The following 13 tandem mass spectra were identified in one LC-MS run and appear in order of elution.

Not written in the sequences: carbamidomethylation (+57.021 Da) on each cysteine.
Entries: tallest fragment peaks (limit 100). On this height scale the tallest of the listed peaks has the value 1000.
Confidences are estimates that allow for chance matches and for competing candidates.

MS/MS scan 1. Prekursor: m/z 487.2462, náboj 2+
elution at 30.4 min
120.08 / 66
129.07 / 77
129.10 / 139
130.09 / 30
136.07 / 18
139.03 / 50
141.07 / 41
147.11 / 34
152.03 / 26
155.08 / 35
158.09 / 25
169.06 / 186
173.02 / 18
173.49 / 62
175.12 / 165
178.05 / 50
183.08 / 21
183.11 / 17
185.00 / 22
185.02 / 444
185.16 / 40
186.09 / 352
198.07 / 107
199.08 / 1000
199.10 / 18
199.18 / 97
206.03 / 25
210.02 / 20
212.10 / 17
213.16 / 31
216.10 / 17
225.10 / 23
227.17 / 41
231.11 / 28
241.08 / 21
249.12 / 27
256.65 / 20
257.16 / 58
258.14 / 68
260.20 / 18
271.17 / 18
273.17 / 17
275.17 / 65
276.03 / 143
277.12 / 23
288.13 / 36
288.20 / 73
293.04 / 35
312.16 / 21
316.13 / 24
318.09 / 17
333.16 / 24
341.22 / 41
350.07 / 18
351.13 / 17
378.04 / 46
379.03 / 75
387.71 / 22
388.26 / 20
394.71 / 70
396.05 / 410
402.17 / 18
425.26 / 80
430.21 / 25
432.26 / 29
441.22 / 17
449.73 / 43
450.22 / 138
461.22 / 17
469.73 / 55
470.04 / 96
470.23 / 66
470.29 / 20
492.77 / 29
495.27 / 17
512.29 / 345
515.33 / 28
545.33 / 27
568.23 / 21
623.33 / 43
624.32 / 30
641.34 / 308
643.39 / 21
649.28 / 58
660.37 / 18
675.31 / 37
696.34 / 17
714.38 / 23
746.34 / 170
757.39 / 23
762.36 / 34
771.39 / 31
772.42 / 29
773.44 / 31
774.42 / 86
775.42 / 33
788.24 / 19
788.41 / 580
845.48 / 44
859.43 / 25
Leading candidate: GQFESHLR (0.99)
Elemental formula: C42H64N14O13; Neutral mass: 972.478 Da; Order taken from the database: G1-Q2
Ions assigned: 120.08 imm(F), 158.09 a2, 169.06 b2-NH3, 175.12 y1, 186.09 b2, 256.65 y4++, 271.17 y2-NH3, 288.20 y2, 312.16 y5-H2O++, 316.13 b3-NH3, 333.16 b3, 394.71 y6++, 425.26 y3, 449.73 y7-H2O++, 450.22 y7-NH3++, 495.27 y4-NH3, 512.29 y4, 623.33 y5-H2O, 624.32 y5-NH3, 641.34 y5, 788.41 y6

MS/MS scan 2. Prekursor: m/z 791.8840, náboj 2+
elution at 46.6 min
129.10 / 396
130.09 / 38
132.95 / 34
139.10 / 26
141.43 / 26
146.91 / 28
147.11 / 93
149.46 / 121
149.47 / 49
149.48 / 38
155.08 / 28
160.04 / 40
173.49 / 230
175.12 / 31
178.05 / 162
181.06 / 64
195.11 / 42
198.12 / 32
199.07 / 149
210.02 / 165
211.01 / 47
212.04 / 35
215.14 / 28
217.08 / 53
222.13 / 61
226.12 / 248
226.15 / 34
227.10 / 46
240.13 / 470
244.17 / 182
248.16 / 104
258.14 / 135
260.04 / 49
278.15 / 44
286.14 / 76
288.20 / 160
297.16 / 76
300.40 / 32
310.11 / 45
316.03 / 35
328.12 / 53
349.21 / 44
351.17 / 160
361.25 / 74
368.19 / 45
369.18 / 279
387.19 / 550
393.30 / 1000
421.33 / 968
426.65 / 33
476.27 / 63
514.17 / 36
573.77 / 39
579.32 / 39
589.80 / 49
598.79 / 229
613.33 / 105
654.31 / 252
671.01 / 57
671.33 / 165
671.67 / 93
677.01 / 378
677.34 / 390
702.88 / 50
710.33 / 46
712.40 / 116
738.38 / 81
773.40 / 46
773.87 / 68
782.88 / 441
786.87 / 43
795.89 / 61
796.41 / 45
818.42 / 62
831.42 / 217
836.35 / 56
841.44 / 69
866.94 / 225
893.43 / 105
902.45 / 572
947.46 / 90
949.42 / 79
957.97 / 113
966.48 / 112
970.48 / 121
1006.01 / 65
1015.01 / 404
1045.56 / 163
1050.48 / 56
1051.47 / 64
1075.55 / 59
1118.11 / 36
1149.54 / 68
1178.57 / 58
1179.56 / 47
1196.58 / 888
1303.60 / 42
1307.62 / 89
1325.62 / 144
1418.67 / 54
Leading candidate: EKEPEEEVHDLTK (0.99)
Elemental formula: C67H107N17O27; Neutral mass: 1581.753 Da; Order taken from the database: E1-K2, P4-E5
Ions assigned: 129.10 y1-H2O, 130.09 y1-NH3, 147.11 y1, 240.13 b2-H2O, 248.16 y2, 258.14 b2, 361.25 y3, 369.18 b3-H2O, 387.19 b3, 476.27 y4, 598.79 y10++, 613.33 y5, 654.31 y11-H2O++, 712.40 y6, 782.88 p-H2O++, 841.44 y7, 970.48 y8, 1178.57 y10-H2O, 1179.56 y10-NH3, 1196.58 y10, 1307.62 y11-H2O, 1325.62 y11

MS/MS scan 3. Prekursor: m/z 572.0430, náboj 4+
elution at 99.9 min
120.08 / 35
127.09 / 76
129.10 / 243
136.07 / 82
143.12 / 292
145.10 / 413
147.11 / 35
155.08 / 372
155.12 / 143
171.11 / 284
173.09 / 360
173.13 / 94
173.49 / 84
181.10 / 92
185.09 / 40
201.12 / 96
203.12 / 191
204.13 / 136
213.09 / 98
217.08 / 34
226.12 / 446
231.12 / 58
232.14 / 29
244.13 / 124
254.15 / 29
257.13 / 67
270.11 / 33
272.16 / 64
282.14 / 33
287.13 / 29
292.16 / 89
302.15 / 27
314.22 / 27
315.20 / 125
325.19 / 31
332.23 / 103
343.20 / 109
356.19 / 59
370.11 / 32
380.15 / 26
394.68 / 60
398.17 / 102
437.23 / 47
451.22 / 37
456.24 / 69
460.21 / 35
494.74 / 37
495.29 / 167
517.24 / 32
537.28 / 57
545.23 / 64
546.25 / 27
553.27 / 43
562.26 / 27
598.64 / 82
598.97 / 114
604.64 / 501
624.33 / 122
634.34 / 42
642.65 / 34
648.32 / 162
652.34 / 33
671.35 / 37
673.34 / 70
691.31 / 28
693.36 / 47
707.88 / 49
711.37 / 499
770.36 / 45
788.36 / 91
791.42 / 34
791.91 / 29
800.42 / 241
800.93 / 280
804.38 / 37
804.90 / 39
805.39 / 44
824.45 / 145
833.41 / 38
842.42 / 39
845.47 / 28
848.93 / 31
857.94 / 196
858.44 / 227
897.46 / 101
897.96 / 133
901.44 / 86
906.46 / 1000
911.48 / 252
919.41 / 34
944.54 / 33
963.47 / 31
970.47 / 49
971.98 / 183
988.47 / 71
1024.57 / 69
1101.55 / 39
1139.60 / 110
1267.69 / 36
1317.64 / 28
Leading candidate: ATAVMPDGQFKDISLSEYKGK (0.99)
Elemental formula: C101H161N25O33S; Neutral mass: 2284.143 Da; Order taken from the database: A1-T2, G8-Q9
Ions assigned: 120.08 imm(F), 129.10 y1-H2O, 136.07 imm(Y), 143.12 internal AV-CO, 145.10 a2, 147.11 y1, 155.08 b2-H2O, 171.11 internal AV, 173.09 b2, 173.13 internal IS-CO, 185.09 internal PD-CO, 201.12 internal IS, 203.12 internal VM-CO, 204.13 y2, 213.09 internal PD, 217.08 internal SE, 226.12 b3-H2O, 231.12 internal VM, 244.13 b3, 254.15 internal TAV-H2O, 270.11 internal PDG, 272.16 internal TAV, 292.16 internal YK, 302.15 internal AVM, 314.22 y3-H2O, 315.20 y3-NH3, 325.19 b4-H2O, 332.23 y3, 343.20 b4, 356.19 y6++, 380.15 internal SEY, 398.17 internal PDGQ, 456.24 y8++, 495.29 y4, 545.23 internal PDGQF, 604.64 y16+++, 624.33 y5, 634.34 y11++, 648.32 y17+++, 673.34 internal PDGQFK, 693.36 y6-H2O, 707.88 y12++, 711.37 y6, 791.42 y14-H2O++, 791.91 y14-NH3++, 800.42 y14++, 800.93 y14++ isotope, 824.45 y7, 848.93 y15-H2O++, 857.94 y15++, 858.44 y15++ isotope, 897.46 y16-H2O++, 897.96 y16-NH3++, 906.46 y16++, 911.48 y8, 963.47 y17-NH3++, 971.98 y17++, 1024.57 y9, 1139.60 y10, 1267.69 y11

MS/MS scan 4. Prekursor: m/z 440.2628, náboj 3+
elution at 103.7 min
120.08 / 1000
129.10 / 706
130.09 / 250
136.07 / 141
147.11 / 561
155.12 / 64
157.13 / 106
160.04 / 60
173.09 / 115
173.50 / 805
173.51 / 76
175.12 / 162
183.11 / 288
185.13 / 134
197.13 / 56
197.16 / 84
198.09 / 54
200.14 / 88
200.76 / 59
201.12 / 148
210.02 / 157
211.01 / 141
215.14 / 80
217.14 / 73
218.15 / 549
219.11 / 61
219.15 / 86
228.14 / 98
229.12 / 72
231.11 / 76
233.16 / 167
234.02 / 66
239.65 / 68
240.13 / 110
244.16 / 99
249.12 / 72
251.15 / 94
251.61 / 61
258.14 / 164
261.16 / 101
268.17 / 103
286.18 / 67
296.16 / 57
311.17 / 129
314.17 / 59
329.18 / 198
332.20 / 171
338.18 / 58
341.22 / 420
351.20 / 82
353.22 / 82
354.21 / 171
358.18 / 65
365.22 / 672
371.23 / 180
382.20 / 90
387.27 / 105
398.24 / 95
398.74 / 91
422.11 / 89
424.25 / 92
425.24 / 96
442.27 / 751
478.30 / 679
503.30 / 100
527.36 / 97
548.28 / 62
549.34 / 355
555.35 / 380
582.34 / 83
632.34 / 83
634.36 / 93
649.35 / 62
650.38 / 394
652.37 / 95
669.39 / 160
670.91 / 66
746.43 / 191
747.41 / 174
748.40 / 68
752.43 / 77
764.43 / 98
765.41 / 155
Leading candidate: KELALNTALFAK (0.99)
Elemental formula: C61H103N15O17; Neutral mass: 1317.767 Da; Order taken from the database: K1-E2
Ions assigned: 120.08 imm(F), 129.10 y1-H2O, 130.09 y1-NH3, 147.11 y1, 157.13 internal LA-CO, 173.09 internal TA, 183.11 y3++, 185.13 internal LA, 200.14 y2-H2O, 201.12 y2-NH3, 218.15 y2, 219.11 internal FA, 228.14 internal LN, 233.16 internal LF-CO, 239.65 y4++, 240.13 b2-H2O, 258.14 b2, 261.16 internal LF, 268.17 internal TAL-H2O, 286.18 internal TAL, 296.16 internal ELA-H2O, 311.17 internal LNT-H2O, 314.17 internal ELA, 329.18 internal LNT, 332.20 internal ALF, 353.22 b3-H2O, 354.21 b3-NH3, 365.22 y3, 371.23 b3, 424.25 b4-H2O, 425.24 b4-NH3, 442.27 b4, 478.30 y4, 527.36 a5, 549.34 y5, 555.35 b5, 650.38 y6, 652.37 b6-NH3, 669.39 b6, 746.43 y7-H2O, 747.41 y7-NH3, 752.43 b7-H2O, 764.43 y7

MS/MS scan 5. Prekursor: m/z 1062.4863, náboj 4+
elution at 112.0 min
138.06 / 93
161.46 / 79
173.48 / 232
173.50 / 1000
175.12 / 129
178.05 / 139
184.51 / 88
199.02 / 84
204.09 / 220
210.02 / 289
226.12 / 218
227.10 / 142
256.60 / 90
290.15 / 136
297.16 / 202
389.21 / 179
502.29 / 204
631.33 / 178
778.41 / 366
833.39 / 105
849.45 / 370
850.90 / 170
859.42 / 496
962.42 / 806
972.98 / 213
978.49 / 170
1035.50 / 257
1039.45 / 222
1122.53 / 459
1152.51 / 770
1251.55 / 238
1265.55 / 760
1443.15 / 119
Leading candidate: RAGQDSEPEPEREPESEPGPEPEPQAGLESGEAFEIVDR (0.90)
Elemental formula: C178H272N50O71; Neutral mass: 4245.916 Da; Order taken from the database: R1-E17, P18-G19, P20-E21, P22-E23, P24-E29
Ions assigned: 175.12 y1, 226.12 internal PQ, 227.10 internal EP, 290.15 y2, 297.16 internal PQA, 389.21 y3, 502.29 y4, 631.33 y5, 778.41 y6, 849.45 y7, 850.90 y16-NH3++, 859.42 y16++, 962.42 b17++, 978.49 y8, 1035.50 y9, 1039.45 b19++, 1122.53 y10, 1152.51 b21++, 1265.55 b23++

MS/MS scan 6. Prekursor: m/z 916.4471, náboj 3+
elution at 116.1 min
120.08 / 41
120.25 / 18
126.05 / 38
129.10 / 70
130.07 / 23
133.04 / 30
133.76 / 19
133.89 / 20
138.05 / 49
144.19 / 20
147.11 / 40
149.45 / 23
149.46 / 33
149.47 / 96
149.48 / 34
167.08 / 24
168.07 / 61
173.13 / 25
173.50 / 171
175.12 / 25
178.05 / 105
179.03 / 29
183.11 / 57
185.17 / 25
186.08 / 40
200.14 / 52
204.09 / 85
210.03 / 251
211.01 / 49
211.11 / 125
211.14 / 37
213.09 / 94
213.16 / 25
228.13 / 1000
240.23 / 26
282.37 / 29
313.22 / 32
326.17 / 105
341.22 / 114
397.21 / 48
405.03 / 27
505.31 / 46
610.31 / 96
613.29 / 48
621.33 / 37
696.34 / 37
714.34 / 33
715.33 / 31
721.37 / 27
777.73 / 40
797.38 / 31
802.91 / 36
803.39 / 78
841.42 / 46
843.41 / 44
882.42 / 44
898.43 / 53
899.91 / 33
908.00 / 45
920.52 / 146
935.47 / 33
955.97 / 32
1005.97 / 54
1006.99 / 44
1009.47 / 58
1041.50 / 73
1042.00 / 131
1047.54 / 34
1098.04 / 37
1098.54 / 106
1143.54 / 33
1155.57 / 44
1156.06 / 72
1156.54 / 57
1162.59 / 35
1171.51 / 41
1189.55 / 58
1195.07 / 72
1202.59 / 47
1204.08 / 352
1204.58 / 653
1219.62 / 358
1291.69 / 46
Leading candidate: LNIPDIATDTQCSVPIQCTDKTEK (0.90)
Elemental formula: C114H191N31O43S2; Neutral mass: 2746.319 Da; Order taken from the database: L1-N2, P4-D5, T8-V14, P15-I16, Q17-C18, T19-D20, K21-E23
Ions assigned: 129.10 y1-H2O, 130.07 y2-NH3++, 133.04 imm(C(cam)), 147.11 y1, 200.14 a2, 211.11 b2-NH3, 228.13 b2, 313.22 a3, 326.17 internal IPD, 341.22 b3, 397.21 internal PDIA, 505.31 y4, 610.31 y10++, 613.29 internal PDIATD, 721.37 y6, 935.47 b9-H2O, 1005.97 y17++, 1009.47 y8, 1041.50 y18++, 1042.00 y18++ isotope, 1098.04 y19++, 1195.07 y21-H2O++, 1202.59 y10-NH3, 1204.08 y21++, 1204.58 y21++ isotope, 1219.62 y10

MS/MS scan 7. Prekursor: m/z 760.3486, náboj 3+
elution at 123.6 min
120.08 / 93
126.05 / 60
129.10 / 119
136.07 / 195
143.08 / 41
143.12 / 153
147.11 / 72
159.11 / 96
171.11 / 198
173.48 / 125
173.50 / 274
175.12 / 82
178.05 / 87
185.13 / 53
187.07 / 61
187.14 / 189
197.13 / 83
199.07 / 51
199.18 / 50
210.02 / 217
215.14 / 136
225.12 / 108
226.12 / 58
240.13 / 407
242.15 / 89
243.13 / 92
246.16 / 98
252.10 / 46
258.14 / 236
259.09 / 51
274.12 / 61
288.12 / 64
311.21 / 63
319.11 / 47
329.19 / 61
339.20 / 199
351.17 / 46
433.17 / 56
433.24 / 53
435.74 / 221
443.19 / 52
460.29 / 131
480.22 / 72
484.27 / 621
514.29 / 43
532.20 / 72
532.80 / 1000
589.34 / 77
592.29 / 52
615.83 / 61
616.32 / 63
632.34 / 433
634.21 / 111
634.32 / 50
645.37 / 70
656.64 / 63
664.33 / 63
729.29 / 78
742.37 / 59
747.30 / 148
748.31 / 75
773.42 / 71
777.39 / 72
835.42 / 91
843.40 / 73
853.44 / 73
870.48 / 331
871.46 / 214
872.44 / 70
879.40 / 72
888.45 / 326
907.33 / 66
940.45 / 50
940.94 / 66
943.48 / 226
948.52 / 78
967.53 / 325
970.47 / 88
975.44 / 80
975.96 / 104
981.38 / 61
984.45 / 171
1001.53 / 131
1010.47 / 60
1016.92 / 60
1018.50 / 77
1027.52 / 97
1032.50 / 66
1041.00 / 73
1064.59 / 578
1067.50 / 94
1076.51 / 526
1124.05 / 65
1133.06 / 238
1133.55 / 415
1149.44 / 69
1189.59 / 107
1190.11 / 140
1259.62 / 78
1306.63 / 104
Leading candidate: DTGECAICLEELQQGDTIAR (0.90)
Elemental formula: C91H151N27O37S2; Neutral mass: 2278.024 Da; Order taken from the database: D1-A6, G15-D16, T17-I18
Ions assigned: 175.12 y1, 199.07 b2-H2O, 246.16 y2, 460.29 y4, 632.34 y6, 634.21 b6, 729.29 b7-H2O, 742.37 y7-H2O, 747.30 b7, 888.45 y8, 907.33 b8, 1001.53 y9, 1149.44 b10, 1259.62 y11

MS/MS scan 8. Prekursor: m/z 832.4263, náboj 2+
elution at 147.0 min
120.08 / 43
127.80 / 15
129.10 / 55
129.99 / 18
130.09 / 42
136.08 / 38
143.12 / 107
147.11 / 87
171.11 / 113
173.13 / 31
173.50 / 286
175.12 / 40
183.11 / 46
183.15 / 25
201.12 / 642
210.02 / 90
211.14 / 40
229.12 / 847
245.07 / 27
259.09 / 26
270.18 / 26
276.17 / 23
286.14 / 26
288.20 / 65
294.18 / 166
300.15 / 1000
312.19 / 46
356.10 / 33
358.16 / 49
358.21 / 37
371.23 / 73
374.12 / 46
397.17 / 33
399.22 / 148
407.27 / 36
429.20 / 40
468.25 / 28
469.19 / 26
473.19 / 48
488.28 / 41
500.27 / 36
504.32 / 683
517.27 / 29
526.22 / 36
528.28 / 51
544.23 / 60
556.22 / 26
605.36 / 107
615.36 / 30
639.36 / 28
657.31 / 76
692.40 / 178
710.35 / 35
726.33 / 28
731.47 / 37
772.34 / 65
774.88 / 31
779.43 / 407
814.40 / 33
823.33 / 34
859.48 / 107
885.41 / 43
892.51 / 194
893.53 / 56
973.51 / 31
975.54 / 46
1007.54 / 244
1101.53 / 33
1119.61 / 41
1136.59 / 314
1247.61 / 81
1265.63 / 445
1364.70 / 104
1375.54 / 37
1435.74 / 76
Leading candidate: DIAVEEDLSSTPLFK (0.99)
Elemental formula: C74H118N16O27; Neutral mass: 1662.838 Da; Order taken from the database: D1-I2
Ions assigned: 120.08 imm(F), 129.10 y1-H2O, 130.09 y1-NH3, 143.12 internal AV-CO, 147.11 y1, 171.11 internal AV, 183.15 internal PL-CO, 201.12 a2, 211.14 internal PL, 229.12 b2, 259.09 internal EE, 276.17 y2-H2O, 286.14 internal STP, 294.18 y2, 300.15 b3, 312.19 internal TPL, 358.16 internal VEE, 358.21 internal PLF, 371.23 a4, 374.12 internal EED, 399.22 b4, 407.27 y3, 429.20 internal AVEE, 473.19 internal VEED, 504.32 y4, 605.36 y5, 657.31 b6, 692.40 y6, 772.34 b7, 779.43 y7, 885.41 b8, 892.51 y8, 1007.54 y9, 1136.59 y10, 1247.61 y11-H2O, 1265.63 y11, 1364.70 y12, 1435.74 y13

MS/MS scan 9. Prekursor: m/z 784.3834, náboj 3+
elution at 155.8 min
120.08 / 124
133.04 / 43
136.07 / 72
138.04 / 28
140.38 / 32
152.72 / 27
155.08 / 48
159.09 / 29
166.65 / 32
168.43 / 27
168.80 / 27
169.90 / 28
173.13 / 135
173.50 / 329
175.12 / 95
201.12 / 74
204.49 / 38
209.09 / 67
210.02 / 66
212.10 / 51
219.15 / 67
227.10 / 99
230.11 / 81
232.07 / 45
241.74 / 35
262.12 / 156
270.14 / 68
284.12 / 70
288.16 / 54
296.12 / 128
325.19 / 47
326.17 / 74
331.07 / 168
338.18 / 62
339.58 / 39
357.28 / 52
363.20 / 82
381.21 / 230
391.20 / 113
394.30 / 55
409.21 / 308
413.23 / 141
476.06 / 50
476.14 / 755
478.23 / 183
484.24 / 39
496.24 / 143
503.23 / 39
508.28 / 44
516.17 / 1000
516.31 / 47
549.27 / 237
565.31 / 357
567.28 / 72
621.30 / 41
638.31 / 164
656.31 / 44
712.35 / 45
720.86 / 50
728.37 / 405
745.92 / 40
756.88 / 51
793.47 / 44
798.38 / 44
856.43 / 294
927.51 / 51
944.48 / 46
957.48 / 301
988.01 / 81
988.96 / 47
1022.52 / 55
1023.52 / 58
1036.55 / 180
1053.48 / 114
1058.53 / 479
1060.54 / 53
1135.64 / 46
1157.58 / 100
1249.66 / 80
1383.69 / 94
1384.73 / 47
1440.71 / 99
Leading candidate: (pyro)-QPSLSAACLGPEVTTQYGGLYR (0.99)
Elemental formula: C103H159N27O34S; Neutral mass: 2350.128 Da; Order taken from the database: Q1-P2, C8-L9, P11-E12, G19-L20
Ions assigned: 133.04 imm(C(cam)), 136.07 imm(Y), 155.08 internal GP, 173.13 internal SL-CO, 175.12 y1, 201.12 internal SL, 209.09 b2, 212.10 internal TQ-H2O, 227.10 internal PE, 230.11 internal TQ, 232.07 internal AC, 270.14 internal SLS-H2O, 284.12 internal GPE, 288.16 internal SLS, 296.12 b3, 326.17 internal PEV, 338.18 y2, 381.21 a4, 391.20 b4-H2O, 409.21 b4, 478.23 b5-H2O, 496.24 b5, 508.28 y4, 549.27 b6-H2O, 565.31 y5, 567.28 b6, 638.31 b7, 712.35 y13-NH3++, 720.86 y13++, 728.37 y6, 856.43 y7, 957.48 y8, 1058.53 y9, 1157.58 y10, 1383.69 y12, 1440.71 y13

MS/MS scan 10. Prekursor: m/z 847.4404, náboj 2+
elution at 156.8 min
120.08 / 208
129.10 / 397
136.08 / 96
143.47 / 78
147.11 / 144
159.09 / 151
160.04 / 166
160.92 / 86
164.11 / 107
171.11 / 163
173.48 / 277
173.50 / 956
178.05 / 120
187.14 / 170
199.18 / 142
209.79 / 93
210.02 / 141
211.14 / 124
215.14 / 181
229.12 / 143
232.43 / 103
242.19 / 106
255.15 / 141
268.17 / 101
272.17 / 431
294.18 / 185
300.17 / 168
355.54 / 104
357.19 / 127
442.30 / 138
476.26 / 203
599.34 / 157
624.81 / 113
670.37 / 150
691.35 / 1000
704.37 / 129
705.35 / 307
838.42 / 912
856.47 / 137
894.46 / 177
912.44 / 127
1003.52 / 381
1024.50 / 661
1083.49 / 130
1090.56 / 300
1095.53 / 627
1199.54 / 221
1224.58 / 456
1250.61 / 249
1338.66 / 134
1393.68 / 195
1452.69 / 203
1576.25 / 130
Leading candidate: KLDLEAWFPGSGAFR (0.90)
Elemental formula: C80H116N20O21; Neutral mass: 1692.866 Da; Order taken from the database: K1-L2, D3-L4, P9-R15
Ions assigned: 120.08 imm(F), 159.09 imm(W), 229.12 internal LD, 242.19 b2, 599.34 b5, 670.37 b6, 691.35 y7, 838.42 y8, 1003.52 b8, 1024.50 y9, 1095.53 y10, 1224.58 y11, 1452.69 y13

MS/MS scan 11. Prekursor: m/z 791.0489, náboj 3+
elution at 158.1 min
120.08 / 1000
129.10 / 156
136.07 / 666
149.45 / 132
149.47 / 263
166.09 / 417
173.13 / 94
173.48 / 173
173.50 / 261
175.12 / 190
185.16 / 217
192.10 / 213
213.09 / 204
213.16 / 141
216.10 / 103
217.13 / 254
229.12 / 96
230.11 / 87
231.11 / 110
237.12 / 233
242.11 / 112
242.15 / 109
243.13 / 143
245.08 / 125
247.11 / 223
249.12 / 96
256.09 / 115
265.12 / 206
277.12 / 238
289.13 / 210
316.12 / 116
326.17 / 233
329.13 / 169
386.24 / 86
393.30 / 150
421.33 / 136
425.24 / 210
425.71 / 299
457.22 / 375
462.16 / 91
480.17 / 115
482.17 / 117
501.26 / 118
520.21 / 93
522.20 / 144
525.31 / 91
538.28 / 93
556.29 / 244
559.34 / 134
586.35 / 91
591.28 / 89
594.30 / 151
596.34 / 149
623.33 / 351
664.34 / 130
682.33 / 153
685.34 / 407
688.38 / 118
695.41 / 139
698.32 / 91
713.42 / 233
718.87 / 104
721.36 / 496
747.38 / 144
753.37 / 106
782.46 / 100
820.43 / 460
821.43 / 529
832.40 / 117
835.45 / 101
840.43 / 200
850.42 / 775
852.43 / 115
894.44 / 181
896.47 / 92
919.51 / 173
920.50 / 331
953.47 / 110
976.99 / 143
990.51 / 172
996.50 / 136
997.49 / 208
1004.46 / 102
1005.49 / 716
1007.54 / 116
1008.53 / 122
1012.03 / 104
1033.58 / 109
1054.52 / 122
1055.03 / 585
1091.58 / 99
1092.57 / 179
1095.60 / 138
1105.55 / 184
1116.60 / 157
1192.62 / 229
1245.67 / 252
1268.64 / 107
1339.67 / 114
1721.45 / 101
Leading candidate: VLGSGSLVSMQDEAFPACKVEF (0.90)
Elemental formula: C104H163N25O34S2; Neutral mass: 2370.125 Da; Order taken from the database: V1-L2, G3-S6, L7-V8, S9-A14, C18-E21
Ions assigned: 120.08 imm(F), 166.09 y1, 185.16 a2, 213.16 b2, 277.12 y2-H2O, 329.13 internal PAC, 425.71 y7++, 457.22 internal PACK, 501.26 b6, 556.29 internal PACKV, 596.34 b7-H2O, 682.33 y5, 685.34 internal PACKVE, 695.41 b8-H2O, 713.42 b8, 753.37 y6, 832.40 y7-H2O, 850.42 y7, 997.49 y8

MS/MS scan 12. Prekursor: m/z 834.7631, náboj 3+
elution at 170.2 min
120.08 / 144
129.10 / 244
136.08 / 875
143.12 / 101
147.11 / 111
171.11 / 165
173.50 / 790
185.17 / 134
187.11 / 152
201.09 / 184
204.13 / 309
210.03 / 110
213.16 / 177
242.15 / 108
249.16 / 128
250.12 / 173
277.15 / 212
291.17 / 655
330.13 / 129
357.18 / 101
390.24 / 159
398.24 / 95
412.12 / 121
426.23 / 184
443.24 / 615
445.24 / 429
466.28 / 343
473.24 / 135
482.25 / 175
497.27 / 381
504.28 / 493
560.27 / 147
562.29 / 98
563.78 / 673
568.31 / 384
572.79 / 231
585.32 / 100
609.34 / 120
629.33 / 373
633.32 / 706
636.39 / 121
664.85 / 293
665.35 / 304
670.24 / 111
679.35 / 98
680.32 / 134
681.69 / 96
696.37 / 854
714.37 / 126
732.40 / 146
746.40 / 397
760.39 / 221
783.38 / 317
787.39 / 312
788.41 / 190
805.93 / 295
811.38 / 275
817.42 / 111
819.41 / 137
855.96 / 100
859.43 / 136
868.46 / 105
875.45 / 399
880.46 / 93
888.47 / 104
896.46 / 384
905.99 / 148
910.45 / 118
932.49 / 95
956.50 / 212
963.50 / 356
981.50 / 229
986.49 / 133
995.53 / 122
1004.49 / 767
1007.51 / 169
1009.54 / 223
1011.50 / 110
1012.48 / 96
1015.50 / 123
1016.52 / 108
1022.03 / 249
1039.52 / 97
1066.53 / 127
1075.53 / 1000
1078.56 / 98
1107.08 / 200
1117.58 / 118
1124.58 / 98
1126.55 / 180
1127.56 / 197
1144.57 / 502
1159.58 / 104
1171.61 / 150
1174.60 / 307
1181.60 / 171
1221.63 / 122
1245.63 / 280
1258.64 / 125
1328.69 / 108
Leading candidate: SPQLAAQPSTYLAVAEELENVSGK (0.95)
Elemental formula: C109H176N28O39; Neutral mass: 2501.267 Da; Order taken from the database: S1-P2, Q3-L4, P8-S9
Ions assigned: 129.10 y1-H2O, 136.08 imm(Y), 143.12 internal AV-CO, 147.11 y1, 171.11 internal AV, 187.11 y2-NH3, 201.09 internal AE, 204.13 y2, 242.15 internal QL, 249.16 internal YL-CO, 277.15 internal YL, 291.17 y3, 330.13 internal AEE, 357.18 internal LEN, 390.24 y4, 426.23 b4, 497.27 b5, 504.28 y5, 562.29 internal PSTYL, 568.31 b6, 609.34 internal PQLAAQ, 633.32 y6, 679.35 b7-NH3, 696.37 b7, 746.40 y7, 875.45 y8, 880.46 b9, 963.50 b10-H2O, 981.50 b10, 986.49 y9-H2O, 1004.49 y9, 1075.53 y10, 1126.55 b11-H2O, 1127.56 b11-H2O isotope, 1144.57 b11, 1159.58 y22++, 1174.60 y11, 1245.63 y12, 1328.69 b13

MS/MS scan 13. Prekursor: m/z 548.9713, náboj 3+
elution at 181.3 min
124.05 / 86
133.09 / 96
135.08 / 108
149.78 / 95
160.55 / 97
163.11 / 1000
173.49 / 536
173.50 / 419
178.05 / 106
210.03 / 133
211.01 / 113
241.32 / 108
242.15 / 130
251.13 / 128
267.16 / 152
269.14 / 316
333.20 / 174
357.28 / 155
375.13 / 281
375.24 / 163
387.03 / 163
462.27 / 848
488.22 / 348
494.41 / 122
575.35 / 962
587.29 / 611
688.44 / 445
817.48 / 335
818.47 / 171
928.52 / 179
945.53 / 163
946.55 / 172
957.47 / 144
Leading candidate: CVDLVIQELISTVR (0.99)
Elemental formula: C71H125N19O23S; Neutral mass: 1643.892 Da; Order taken from the database: C1-D3, T12-R14
Ions assigned: 242.15 internal IQ, 375.13 b3, 375.24 y3, 462.27 y4, 488.22 b4, 575.35 y5, 587.29 b5, 688.44 y6, 817.48 y7, 928.52 y8-NH3, 945.53 y8, 957.47 b8

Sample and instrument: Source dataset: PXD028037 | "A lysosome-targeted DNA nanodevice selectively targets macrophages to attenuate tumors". Sample source (organism): Mus musculus. The peptides come from proteins digested with trypsin. Tandem mass spectra were obtained on Orbitrap Fusion Lumos by means of HCD fragmentation.